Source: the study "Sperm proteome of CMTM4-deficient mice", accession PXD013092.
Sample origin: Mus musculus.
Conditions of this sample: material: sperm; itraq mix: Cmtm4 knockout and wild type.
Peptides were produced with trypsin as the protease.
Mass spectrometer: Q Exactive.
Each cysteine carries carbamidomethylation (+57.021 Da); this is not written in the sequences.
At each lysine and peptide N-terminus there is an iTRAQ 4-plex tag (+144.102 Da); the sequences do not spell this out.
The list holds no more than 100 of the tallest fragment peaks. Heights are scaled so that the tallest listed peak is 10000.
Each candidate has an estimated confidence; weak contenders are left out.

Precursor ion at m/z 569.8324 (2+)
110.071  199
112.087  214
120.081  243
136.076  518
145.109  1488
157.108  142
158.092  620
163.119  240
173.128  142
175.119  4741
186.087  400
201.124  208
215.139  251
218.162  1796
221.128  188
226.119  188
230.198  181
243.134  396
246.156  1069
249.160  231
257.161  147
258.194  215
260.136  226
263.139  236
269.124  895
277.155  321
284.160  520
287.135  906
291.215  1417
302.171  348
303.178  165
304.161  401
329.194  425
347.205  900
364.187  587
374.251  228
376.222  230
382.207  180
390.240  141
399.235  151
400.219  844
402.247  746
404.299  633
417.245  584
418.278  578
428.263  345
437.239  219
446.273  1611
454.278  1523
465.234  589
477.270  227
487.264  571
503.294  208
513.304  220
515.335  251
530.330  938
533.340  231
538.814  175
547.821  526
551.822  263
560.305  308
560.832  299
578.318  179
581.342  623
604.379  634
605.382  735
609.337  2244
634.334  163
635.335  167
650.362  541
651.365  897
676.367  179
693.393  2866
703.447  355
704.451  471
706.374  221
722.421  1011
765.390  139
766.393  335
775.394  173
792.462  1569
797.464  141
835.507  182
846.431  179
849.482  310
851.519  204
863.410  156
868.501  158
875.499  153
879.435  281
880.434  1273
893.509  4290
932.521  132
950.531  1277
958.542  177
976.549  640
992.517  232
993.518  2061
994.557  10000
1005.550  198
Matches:
  TTVYILER [secure]
PTMs: only the fixed ones | Chemical formula: C49[13C]3H87N12[15N]O15 | Monoisotopic mass: 1137.6516 Da | Precursor error: -1.2 ppm | Intensity explained: 50% | Source protein: Cysteine-rich and transmembrane domain-containing protein 1 (Cystm1, D3YWV2) | Residues: 68-75 | Protein's organism: Mus musculus | Precursor neutral mass: 1137.650 Da | Order taken from the database: none
Ions assigned: 175.119 -> y(1), 893.509 -> y(7), 693.393 -> y(5), 609.337 -> b(4), 218.162 -> a(1), 446.273 -> b(3), 792.462 -> y(6), 145.109 -> intact tag, 246.156 -> b(1), 722.421 -> b(5), 530.330 -> y(4), 287.135 -> y(2)-NH3, 347.205 -> b(2), 400.219 -> y(3)-NH3, 581.342 -> a(4), 158.092 -> y(1)-NH3, 364.187 -> int TVY, 417.245 -> y(3), 418.278 -> a(3), 136.076 -> immonium Y, 329.194 -> b(2)-H2O, 304.161 -> y(2), 243.134 -> int LE, 428.263 -> b(3)-H2O, 277.155 -> int YI, 560.832 -> precursor-H2O 2+, 215.139 -> int LE-CO, 263.139 -> int VY, 249.160 -> int YI-CO, 376.222 -> int VYI, 477.270 -> int TVYI, 513.304 -> y(4)-NH3, 112.087 -> immonium R-NH3, 201.124 -> int TV, 835.507 -> b(6), 676.367 -> y(5)-NH3, 875.499 -> y(7)-H2O, 399.235 -> y(3)-H2O, 173.128 -> int TV-CO, 157.108 -> y(1)-H2O, 390.240 -> int YIL